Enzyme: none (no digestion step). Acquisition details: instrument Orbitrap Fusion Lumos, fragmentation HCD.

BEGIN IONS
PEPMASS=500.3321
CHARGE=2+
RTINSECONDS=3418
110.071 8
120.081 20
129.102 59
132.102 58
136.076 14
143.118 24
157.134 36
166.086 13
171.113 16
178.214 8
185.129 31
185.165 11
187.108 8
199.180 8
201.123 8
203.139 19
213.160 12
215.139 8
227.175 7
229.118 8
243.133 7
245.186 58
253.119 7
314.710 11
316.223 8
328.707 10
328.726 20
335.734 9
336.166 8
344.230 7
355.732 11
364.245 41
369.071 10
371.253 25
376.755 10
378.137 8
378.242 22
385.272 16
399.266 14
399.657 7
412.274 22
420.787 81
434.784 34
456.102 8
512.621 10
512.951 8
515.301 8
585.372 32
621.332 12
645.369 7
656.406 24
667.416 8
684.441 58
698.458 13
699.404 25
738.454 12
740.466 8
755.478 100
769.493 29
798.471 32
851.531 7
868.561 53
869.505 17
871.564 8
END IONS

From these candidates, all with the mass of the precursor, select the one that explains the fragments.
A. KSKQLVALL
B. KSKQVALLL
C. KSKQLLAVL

Answer: A, KSKQLVALL.

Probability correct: 99%
Annotated peaks: b7 = 755.478; y2 = 245.186; b6 = 684.441; y1 = 132.102; b8 = 868.561; b8^2 = 434.784; b5 = 585.372; b7^2 = 378.242; b7-NH3 = 738.454; b6-NH3 = 667.416; y8 = 871.564; y3 = 316.223; b3 = 344.230; y2-H2O = 227.175; b8-NH3 = 851.531